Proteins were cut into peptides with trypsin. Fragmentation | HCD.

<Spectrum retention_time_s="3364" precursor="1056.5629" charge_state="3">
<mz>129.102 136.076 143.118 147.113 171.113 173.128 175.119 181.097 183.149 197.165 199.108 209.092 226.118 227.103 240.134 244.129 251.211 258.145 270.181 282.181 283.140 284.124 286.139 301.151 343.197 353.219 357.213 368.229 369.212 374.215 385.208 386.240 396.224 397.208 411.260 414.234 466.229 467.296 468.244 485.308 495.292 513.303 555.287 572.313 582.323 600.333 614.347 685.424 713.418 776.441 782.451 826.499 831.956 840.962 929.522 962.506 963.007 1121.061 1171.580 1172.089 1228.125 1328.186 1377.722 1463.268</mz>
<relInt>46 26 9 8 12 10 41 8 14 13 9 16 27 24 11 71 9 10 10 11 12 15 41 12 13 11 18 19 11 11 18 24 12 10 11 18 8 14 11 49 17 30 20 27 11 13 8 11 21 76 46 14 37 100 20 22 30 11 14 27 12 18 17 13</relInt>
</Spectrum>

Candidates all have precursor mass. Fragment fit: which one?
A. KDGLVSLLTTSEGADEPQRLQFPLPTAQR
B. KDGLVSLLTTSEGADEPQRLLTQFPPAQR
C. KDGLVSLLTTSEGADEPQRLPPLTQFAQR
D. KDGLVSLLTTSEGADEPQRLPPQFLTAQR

Best fit: A
Matched b and y ions: 22 for A, 18 for B, 18 for C and 18 for D.

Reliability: very strong
Annotated peaks:
internal GL-CO	143.118
internal GL	171.113
y(1)	175.119
b(4)-NH3²⁺	199.108
b(2)-H2O	226.118
b(2)-NH3	227.103
b(2)	244.129
internal GLV	270.181
b(3)-H2O	283.140
b(3)-NH3	284.124
internal DGL	286.139
b(3)	301.151
y(6)²⁺	343.197
b(7)²⁺	357.213
y(3)	374.215
internal DGLV	385.208
a(4)	386.240
b(4)-H2O	396.224
b(4)-NH3	397.208
b(4)	414.234
a(5)	485.308
b(5)-H2O	495.292
b(5)	513.303
y(5)-NH3	555.287
y(5)	572.313
b(6)-H2O	582.323
b(6)	600.333
a(7)	685.424
b(7)	713.418
y(13)²⁺	776.441
y(7)	782.451
b(8)	826.499
y(14)-H2O²⁺	831.956
y(14)²⁺	840.962
y(8)	929.522
y(17)²⁺	962.506
y(17)²⁺ 13C	963.007
y(20)²⁺	1121.061
y(21)²⁺	1171.580
y(21)²⁺ 13C	1172.089
y(22)²⁺	1228.125
y(24)²⁺	1328.186
y(25)²⁺	1377.722